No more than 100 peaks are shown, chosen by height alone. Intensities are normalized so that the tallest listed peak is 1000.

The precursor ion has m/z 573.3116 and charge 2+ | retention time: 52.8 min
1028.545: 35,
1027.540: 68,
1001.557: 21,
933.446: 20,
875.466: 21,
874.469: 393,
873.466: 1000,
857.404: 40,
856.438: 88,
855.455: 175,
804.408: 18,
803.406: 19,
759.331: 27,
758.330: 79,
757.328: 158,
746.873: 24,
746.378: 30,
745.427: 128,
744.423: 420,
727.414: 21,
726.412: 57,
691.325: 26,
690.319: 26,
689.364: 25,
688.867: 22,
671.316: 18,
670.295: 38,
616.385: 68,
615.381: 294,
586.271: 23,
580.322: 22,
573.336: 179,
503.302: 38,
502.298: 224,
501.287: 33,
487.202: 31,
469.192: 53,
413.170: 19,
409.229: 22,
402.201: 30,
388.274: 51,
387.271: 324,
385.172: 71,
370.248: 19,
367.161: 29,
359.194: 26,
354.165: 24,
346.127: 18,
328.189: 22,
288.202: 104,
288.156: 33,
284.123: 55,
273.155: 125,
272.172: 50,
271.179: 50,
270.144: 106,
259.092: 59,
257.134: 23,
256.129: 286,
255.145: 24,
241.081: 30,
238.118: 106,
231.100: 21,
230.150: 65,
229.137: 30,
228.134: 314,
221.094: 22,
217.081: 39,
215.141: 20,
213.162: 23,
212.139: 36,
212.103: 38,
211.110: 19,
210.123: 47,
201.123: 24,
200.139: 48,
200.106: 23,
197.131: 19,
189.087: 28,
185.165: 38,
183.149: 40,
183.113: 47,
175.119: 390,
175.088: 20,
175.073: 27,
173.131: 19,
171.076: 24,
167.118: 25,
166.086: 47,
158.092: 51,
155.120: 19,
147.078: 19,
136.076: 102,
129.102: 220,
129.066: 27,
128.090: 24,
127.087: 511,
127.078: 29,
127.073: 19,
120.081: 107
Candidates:
#1 TK[+43.0058]EELDVLR (prob. 0.80)
#2 [+43.0058]-TKEELDVLR (prob. 0.05)
The fragments leave the site open.
Protein's organism: Salpingoeca rosetta
Annotated peaks, assuming the first: 158.092 (y1-NH3) | 175.119 (y1) | 241.081 (internal-EE-H2O) | 255.145 (b2-H2O) | 256.129 (b2-NH3) | 257.134 (b2-NH3 isotope) | 259.092 (internal-EE) | 271.179 (y2-NH3) | 273.155 (b2) | 288.202 (y2) | 370.248 (y3-NH3) | 385.172 (b3-NH3) | 387.271 (y3) | 388.274 (y3 isotope) | 402.201 (b3) | 487.202 (internal-EELD) | 502.298 (y4) | 503.302 (y4 isotope) | 615.381 (y5) | 616.385 (y5 isotope) | 726.412 (y6-H2O) | 727.414 (y6-H2O isotope) | 744.423 (y6) | 745.427 (y6 isotope) | 855.455 (y7-H2O) | 856.438 (y7-NH3) | 873.466 (y7) | 874.469 (y7 isotope) | 875.466 (y7 2nd isotope) | 1027.540 (y8-NH3) | 1028.545 (y8-NH3 isotope)

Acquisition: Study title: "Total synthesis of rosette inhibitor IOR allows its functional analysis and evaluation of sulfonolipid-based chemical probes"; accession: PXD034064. The study examines the function and protein binding partners of the bacterial sulfonolipid IOR-1A, an inhibitor of rosette formation in the choanoflagellate Salpingoeca rosetta. Synthetic photoaffinity IOR probes were applied to live cells or lysates of S. rosetta and of the bacteria Algoriphagus machipongonensis and Echinicola pacifica. After UV crosslinking, probe-bound proteins were enriched and identified by chemical proteomics. The proteins underwent trypsin digestion.